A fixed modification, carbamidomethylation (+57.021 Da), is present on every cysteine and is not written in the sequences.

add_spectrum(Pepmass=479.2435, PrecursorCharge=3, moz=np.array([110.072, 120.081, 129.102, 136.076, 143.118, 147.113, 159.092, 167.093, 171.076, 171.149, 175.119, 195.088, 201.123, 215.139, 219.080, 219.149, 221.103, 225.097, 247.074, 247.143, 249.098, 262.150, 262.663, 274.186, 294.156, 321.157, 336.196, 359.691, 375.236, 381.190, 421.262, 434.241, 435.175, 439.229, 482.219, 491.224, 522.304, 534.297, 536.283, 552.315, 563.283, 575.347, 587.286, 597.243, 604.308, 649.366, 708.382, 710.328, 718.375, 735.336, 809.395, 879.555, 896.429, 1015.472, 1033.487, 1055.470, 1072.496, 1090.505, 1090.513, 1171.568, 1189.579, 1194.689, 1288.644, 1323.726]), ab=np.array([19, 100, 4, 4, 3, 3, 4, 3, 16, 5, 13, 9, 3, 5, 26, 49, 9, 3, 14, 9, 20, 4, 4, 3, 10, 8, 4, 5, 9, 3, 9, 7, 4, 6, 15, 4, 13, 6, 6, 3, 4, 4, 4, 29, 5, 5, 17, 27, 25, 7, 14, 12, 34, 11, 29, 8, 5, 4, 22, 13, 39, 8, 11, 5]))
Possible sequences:
* FVVGHSCLDFVR	0.99
Modifications: only the fixed ones | Mass error: +0.6 ppm | Cleavages seen: 11 of 11 | Observed mass: 1434.709 Da | Stretches of unproven order: none
Peak labels:
110.072  imm(H)
120.081  imm(F)
167.093  internal GH-CO
175.119  y1
195.088  internal GH
219.149  a2
225.097  internal HS
247.143  b2
274.186  y2
294.156  internal VGH
381.190  internal VGHS
536.283  y4
649.366  y5
809.395  y6
896.429  y7
1015.472  b9
1033.487  y8
1072.496  y9-H2O
1090.513  y9
1171.568  y10-H2O
1189.579  y10
1288.644  y11

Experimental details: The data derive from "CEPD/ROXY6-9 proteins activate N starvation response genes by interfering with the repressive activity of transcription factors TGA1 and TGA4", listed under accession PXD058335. Organism: Arabidopsis thaliana. Proteolysis was carried out with trypsin. The measurements were made on Q Exactive HF. Charge deconvolution was applied to those fragments whose charge was readable.